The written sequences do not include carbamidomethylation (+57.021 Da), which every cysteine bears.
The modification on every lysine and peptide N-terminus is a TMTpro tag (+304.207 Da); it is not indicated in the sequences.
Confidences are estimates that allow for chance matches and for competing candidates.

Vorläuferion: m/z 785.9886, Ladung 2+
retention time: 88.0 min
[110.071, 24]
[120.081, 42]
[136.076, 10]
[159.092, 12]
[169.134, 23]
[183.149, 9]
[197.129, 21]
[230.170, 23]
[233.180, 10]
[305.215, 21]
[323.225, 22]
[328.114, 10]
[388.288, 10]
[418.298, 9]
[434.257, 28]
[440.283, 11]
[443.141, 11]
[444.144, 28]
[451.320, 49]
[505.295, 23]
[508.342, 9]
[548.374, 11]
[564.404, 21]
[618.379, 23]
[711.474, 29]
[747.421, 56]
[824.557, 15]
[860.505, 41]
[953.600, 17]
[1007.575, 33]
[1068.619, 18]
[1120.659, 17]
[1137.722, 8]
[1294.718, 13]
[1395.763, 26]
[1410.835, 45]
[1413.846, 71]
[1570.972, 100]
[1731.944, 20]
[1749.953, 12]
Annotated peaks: y1 +K 451.320; y2 +L 564.404; y3 +F 711.474; y4 +I 824.557; y5 +E 953.600; y7 +AI 1137.722; b1 +E 434.257; b2 +A 505.295; b3 +I 618.379; b4 +E 747.421; b5 +I 860.505; b6 +F 1007.575; b7 +L 1120.659; p 1570.972; F immonium 120.081; whole tag 305.215
Candidate: EAIEIFLK - 99%
Modified residues: only the fixed ones; Chemical formula: C62[13C]14H125N11[15N]4O19; Precursor error: -0.0 ppm; Bonds covered: 7 of 7; Protein match: Guanylate-binding protein 2 (Gbp2, Q63663); Position in protein: 361-368; Taxon: Rattus norvegicus; Observed mass: 1569.963 Da; Order not shown by the fragments: none

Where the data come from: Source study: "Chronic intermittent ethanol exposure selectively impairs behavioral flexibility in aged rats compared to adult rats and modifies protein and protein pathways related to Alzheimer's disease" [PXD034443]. Species: Rattus norvegicus. Experimental condition: material: hippocampus; time: aged (70 weeks old at start); tmt mix: ethanol gavage and water gavage rats; fraction: 8. The sample was digested using trypsin. Spectra were acquired on Q Exactive HF.